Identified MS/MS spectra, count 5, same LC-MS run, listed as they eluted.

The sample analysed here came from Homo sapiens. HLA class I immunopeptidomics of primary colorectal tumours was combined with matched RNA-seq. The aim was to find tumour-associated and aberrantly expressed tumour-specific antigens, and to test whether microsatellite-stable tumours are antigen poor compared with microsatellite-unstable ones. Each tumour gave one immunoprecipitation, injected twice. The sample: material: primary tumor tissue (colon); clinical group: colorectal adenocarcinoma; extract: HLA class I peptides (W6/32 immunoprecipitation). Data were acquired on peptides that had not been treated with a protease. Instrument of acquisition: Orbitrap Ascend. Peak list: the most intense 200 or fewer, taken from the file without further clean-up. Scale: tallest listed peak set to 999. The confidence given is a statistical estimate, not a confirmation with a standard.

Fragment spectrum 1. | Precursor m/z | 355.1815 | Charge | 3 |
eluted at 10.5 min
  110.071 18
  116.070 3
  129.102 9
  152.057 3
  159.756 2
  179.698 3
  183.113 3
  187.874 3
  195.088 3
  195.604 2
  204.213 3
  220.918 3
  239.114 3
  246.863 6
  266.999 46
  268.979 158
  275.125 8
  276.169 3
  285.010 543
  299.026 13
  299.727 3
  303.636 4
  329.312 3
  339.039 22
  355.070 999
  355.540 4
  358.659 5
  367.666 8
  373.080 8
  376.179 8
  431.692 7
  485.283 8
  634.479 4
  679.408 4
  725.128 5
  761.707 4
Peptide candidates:
#1 HHHHGQQAL-[Amidated] (prob. 90%)
Precursor mass error: +0.6 ppm
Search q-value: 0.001
Peaks accounted for:
* 275.125 = b2 +HH
* 303.636 = b5^2 +HHG
* 367.666 = b6^2 +Q
* 431.692 = b7^2 +Q
* 358.659 = b6-18^2
* 110.071 = imm(H)

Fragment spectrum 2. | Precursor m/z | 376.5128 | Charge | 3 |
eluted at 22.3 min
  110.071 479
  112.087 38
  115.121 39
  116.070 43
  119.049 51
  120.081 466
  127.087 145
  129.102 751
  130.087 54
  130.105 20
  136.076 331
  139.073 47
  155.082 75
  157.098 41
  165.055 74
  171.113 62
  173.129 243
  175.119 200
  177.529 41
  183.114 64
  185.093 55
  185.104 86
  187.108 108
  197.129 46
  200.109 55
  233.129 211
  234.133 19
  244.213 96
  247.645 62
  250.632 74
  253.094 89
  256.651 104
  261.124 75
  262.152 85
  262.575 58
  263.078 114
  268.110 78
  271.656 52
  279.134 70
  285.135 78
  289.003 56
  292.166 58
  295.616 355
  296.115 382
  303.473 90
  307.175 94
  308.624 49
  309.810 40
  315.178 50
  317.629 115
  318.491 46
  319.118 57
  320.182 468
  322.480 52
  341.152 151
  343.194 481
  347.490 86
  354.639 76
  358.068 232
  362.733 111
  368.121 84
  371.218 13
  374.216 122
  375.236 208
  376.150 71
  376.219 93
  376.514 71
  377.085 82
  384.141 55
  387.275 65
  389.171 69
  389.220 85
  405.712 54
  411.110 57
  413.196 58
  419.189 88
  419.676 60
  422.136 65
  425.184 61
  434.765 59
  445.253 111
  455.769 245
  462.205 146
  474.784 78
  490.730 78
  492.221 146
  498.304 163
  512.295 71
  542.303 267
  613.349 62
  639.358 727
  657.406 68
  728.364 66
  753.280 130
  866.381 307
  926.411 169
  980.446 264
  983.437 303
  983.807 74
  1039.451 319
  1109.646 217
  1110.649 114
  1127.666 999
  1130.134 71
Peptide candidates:
#1 FHDDTHSRI (prob. 90%)
Precursor mass error: +0.9 ppm
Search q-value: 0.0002
Peaks accounted for:
* 512.295 = y4
* 256.651 = y4^2
* 613.349 = y5 +T
* 307.175 = y5^2
* 728.364 = y6 +D
* 980.446 = y8 +HD
* 490.730 = y8^2
* 285.135 = b2 +FH
* 308.624 = b5^2 +DDT
* 247.645 = y4-18^2
* 413.196 = y7-18^2
* 376.514 = p^3
* 110.071 = imm(H)
* 112.087 = imm(R-17)
* 120.081 = imm(F)

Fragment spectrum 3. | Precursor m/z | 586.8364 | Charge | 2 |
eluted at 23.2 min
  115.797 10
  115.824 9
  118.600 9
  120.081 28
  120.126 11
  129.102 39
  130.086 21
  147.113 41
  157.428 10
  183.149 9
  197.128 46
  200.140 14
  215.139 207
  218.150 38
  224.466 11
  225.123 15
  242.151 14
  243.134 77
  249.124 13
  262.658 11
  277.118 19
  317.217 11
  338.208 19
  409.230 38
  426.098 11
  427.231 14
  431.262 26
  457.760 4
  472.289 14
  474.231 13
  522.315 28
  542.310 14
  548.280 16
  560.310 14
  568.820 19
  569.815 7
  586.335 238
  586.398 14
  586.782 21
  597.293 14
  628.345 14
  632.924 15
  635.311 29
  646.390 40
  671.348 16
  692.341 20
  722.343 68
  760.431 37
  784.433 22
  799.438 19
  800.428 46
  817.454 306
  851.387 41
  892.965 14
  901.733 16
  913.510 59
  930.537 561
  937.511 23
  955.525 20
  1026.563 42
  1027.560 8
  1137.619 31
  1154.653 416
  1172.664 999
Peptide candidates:
#1 EIIGNSKNVAK (prob. 99%)
Precursor mass error: +1.8 ppm
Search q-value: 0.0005
Peaks accounted for:
* 147.113 = y1 +K
* 218.150 = y2 +A
* 317.217 = y3 +V
* 431.262 = y4 +N
* 646.390 = y6 +SK
* 760.431 = y7 +N
* 817.454 = y8 +G
* 409.230 = y8^2
* 930.537 = y9 +I
* 522.315 = y10^2 +I
* 243.134 = b2 +EI
* 955.525 = b9
* 1026.563 = b10 +A
* 129.102 = y1-18
* 130.086 = y1-17
* 200.140 = y2-18
* 799.438 = y8-18
* 800.428 = y8-17
* 913.510 = y9-17
* 225.123 = b2-18
* 338.208 = b3-18
* 597.293 = b6-17
* 937.511 = b9-18
* 215.139 = a2
* 1172.664 = p
* 1027.560 = b10+i

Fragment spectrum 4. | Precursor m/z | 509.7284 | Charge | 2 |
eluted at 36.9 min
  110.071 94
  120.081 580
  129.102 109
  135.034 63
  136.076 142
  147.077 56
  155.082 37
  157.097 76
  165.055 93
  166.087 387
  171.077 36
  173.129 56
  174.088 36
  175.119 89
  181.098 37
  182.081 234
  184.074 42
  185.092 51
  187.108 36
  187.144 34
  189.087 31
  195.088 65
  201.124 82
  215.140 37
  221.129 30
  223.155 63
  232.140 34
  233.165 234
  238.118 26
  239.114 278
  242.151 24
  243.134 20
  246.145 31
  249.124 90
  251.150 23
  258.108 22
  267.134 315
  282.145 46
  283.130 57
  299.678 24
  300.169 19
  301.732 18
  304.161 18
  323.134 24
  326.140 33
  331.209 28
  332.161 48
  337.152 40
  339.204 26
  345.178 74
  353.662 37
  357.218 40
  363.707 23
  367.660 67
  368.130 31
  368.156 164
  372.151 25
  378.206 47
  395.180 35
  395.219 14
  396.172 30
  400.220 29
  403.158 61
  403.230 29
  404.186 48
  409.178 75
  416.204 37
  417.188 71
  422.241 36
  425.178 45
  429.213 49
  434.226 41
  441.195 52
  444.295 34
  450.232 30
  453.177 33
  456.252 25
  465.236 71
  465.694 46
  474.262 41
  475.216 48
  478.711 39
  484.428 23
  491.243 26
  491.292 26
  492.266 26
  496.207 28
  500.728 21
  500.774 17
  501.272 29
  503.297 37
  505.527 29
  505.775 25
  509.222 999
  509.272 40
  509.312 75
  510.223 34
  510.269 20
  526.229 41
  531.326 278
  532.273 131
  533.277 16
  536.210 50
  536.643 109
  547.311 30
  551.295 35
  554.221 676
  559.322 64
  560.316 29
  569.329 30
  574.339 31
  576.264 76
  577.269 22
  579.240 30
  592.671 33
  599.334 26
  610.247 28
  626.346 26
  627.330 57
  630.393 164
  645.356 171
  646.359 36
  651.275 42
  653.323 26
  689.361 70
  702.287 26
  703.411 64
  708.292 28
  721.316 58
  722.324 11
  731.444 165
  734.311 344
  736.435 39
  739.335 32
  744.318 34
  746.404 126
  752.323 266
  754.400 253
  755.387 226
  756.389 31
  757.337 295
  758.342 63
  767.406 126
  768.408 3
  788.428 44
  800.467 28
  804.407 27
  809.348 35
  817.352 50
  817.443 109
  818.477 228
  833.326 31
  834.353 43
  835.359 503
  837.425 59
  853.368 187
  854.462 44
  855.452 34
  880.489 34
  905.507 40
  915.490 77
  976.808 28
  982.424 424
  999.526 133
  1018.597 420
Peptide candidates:
#1 THEGEPTTF (prob. 99%)
Precursor mass error: +1.9 ppm
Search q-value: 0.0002
Peaks accounted for:
* 166.087 = y1 +F
* 267.134 = y2 +T
* 465.236 = y4 +PT
* 239.114 = b2 +TH
* 368.156 = b3 +E
* 425.178 = b4 +G
* 554.221 = b5 +E
* 651.275 = b6 +P
* 326.140 = b6^2
* 752.323 = b7 +T
* 853.368 = b8 +T
* 249.124 = y2-18
* 576.264 = y5-18
* 536.210 = b5-18
* 734.311 = b7-18
* 367.660 = b7-18^2
* 835.359 = b8-18
* 526.229 = a5
* 500.728 = p-18^2
* 110.071 = imm(H)
* 120.081 = imm(F)
* 577.269 = y5-18+i

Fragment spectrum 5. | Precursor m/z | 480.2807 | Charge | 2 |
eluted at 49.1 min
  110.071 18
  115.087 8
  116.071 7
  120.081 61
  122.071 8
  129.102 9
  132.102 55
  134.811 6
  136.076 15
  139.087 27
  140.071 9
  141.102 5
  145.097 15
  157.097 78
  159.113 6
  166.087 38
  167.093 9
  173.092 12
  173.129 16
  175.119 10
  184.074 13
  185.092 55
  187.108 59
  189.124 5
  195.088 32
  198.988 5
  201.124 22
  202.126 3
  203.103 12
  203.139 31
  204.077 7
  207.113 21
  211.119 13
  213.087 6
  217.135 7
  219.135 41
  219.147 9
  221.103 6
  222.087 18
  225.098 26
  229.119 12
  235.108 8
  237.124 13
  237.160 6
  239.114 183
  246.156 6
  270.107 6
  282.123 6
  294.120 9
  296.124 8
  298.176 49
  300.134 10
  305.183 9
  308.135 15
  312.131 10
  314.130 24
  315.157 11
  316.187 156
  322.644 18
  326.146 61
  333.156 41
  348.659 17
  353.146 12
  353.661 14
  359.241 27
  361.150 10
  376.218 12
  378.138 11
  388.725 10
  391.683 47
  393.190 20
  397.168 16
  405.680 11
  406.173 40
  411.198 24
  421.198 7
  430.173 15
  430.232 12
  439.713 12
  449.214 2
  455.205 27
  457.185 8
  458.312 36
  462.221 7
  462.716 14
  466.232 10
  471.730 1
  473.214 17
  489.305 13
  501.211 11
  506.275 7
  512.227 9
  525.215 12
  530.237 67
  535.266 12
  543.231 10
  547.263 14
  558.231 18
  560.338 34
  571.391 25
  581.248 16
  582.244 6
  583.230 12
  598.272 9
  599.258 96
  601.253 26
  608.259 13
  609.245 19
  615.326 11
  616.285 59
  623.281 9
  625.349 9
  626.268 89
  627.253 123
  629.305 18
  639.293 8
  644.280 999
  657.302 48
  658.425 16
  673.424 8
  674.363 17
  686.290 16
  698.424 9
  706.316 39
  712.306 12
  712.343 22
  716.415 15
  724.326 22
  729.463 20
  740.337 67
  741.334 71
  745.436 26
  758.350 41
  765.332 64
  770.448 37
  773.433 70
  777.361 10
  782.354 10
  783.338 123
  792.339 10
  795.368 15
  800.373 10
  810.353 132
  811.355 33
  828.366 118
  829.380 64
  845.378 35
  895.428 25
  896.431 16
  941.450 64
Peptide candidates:
#1 ETASLVIAR (prob. 90%)
Precursor mass error: +2.2 ppm
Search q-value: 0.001
Peaks accounted for:
* 175.119 = y1 +R
* 246.156 = y2 +A
* 359.241 = y3 +I
* 458.312 = y4 +V
* 571.391 = y5 +L
* 658.425 = y6 +S
* 729.463 = y7 +A
* 213.087 = b2-18
* 203.103 = a2
Probably mixed in: THSFGNPSI (2+, m/z 480.23): y1 132.102, y2 219.135, b2 239.114, y3 316.187, b3 326.146, y4 430.232, b4 473.214, b5 530.237, b6 644.280, b7 741.334, b8 828.366